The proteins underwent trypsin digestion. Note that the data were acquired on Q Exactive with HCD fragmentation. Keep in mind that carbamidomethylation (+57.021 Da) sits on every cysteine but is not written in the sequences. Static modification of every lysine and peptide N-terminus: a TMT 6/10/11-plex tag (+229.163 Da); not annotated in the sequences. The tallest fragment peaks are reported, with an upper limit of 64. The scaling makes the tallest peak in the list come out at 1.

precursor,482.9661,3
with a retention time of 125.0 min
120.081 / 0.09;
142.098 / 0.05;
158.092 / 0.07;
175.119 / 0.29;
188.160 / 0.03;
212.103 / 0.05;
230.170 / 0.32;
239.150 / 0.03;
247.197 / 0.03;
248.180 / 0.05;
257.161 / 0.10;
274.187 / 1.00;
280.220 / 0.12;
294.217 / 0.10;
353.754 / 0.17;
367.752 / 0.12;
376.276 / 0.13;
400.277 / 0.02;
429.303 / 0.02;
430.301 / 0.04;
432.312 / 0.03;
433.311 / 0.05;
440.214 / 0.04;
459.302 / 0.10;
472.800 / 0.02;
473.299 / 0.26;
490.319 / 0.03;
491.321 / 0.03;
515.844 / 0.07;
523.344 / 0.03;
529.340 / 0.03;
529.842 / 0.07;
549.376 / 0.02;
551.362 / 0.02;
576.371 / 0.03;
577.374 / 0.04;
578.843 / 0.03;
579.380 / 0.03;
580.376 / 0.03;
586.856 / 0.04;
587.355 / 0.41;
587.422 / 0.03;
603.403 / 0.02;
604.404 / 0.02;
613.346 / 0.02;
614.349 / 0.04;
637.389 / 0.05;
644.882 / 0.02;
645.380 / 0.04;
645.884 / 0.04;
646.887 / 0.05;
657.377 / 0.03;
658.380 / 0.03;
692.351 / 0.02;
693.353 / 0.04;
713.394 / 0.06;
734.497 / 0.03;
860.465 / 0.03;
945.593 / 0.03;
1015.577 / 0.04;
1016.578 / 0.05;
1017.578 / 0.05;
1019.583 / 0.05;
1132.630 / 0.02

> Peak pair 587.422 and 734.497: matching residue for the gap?
For a gap of 147.075, the match is phenylalanine (F), with residue mass 147.068.

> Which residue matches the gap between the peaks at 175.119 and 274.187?
Spacing 99.068 -> valine (V), residue mass 99.068.

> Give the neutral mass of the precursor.
A neutral mass of 1445.876 Da follows from (m/z − 1.00728) × 3.

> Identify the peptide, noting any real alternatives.
KFPNIDVR (confident, 99%)

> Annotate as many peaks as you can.
120.081 [imm. F], 158.092 [y_1-NH3], 175.119 [y_1], 212.103 [int PN], 230.170 [intact tag], 257.161 [y_2-NH3], 274.187 [y_2], 294.217 [b_1 2+], 367.752 [b_2 2+], 440.214 [int PNID], 473.299 [b_4 2+], 529.842 [b_5 2+], 578.843 [b_6-NH3 2+], 587.355 [b_6 2+], 587.422 [b_1], 713.394 [y_6], 734.497 [b_2], 860.465 [y_7], 945.593 [b_4]

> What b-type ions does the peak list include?
b1, b2, b4, b5 and b6.

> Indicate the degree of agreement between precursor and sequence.
The calculated m/z equals 482.9660; accordingly, the error equals +0.3 ppm.

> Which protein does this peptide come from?
Nck-associated protein 1-like (NCKAP1L, P55160), residues 61 to 68.